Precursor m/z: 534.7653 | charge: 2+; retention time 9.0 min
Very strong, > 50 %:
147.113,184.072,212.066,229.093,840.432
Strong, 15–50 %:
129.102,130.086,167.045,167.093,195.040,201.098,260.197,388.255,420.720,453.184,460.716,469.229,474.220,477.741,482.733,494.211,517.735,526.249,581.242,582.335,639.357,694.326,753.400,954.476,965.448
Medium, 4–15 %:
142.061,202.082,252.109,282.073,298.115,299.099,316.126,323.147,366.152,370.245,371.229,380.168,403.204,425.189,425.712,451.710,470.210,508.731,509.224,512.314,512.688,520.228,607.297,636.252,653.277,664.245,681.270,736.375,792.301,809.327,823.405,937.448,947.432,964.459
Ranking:
1. NNSNGH[Carbamidomethyl]QLK (confidence 90%)
Mods: carbamidomethylation on H6 | Molecular formula: C42H69N17O16 | Monoisotopic mass: 1067.5108 Da | Backbone bonds with an ion: 8 of 8 | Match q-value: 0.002 | Measured neutral mass: 1067.516 Da
Labelled peaks:
840.432: y7
184.072: int(NS-H2O)
229.093: b2
212.066: b2-NH3
147.113: y1
753.400: y6
129.102: y1-H2O
639.357: y5
526.249: precursor-NH3++
420.720: y7++
477.741: y8++
130.086: y1-NH3
469.229: y8-NH3++
582.335: y4
260.197: y2
388.255: y3
453.184: int(SNGH[Carbamidomethyl])
494.211: int(NGH[Carbamidomethyl]Q)
954.476: y8
201.098: a2
371.229: y3-NH3
370.245: y3-H2O
681.270: b6
809.327: b7
823.405: y7-NH3
316.126: b3
299.099: b3-NH3
792.301: b7-NH3
937.448: y8-NH3
202.082: int(NS)
380.168: int(GH[Carbamidomethyl]Q)
736.375: y6-NH3
323.147: int(H[Carbamidomethyl]Q)
664.245: b6-NH3
366.152: int(NGH[Carbamidomethyl])
298.115: b3-H2O
252.109: int(GH[Carbamidomethyl])
653.277: a6

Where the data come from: Peptides were generated by digestion with trypsin. Tandem mass spectra were obtained on Orbitrap Exploris 480 by means of HCD fragmentation.